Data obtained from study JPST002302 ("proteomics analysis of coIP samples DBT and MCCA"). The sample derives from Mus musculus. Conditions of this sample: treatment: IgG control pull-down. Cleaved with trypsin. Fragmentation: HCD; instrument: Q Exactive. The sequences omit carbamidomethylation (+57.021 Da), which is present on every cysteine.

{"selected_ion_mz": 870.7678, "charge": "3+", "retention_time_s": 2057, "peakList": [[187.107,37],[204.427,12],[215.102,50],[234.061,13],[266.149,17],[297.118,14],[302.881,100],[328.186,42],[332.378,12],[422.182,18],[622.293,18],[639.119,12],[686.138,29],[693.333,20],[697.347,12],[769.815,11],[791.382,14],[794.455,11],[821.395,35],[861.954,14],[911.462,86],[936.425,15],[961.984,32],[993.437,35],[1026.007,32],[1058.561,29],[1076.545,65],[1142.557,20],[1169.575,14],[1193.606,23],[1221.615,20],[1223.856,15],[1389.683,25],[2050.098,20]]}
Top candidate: no peptide assigned
Precursor neutral mass: 2609.282 Da